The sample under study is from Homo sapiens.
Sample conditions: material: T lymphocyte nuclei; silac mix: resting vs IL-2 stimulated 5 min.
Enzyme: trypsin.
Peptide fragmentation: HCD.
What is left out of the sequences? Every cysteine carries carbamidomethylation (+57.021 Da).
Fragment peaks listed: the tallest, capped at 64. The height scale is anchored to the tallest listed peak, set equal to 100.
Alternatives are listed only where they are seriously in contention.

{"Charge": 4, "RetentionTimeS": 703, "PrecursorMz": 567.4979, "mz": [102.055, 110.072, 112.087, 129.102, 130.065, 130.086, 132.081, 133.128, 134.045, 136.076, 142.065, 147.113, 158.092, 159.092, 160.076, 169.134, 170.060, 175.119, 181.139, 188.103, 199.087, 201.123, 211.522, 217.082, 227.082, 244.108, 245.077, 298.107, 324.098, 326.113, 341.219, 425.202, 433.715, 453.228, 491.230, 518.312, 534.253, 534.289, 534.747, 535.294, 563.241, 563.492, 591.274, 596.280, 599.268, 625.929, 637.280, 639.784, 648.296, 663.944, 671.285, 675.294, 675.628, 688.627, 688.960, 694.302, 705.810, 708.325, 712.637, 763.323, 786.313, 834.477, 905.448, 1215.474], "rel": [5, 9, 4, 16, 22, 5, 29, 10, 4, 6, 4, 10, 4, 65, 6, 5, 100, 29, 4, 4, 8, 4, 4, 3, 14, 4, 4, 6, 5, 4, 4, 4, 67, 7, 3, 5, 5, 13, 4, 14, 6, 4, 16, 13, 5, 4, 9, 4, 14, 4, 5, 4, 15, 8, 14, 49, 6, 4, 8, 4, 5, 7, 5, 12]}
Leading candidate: WGNNNRDN(+0.98)NNSNNRGSYNR
How sure: 85%
Not ruled out: WGNNNRDNNNSN(+0.98)NRGSYNR (prob. 5%); WGNNNRDNN(+0.98)NSNNRGSYNR (prob. 5%)
Modified residues: deamidation on N8 | Intensity explained: 43% | Backbone bonds with an ion: 12 of 18 | Organism: Homo sapiens
Fragment annotation, taking the likeliest candidate:
immonium R-17	112.087
immonium Y	136.076
y1-17	158.092
immonium W	159.092
y1	175.119
b2	244.108
y7-17(2+)	425.202
y7(2+)	433.715
y9(2+)	534.253
parent-17(4+)	563.241
parent-17(4+) iso1	563.492
y10(2+)	591.274
y5	596.280
y15(3+)	599.268
y16(3+)	637.280
y11-17(2+)	639.784
y11(2+)	648.296
y17(3+)	675.294
y18(3+)	694.302
y12(2+)	705.810
y13(2+)	763.323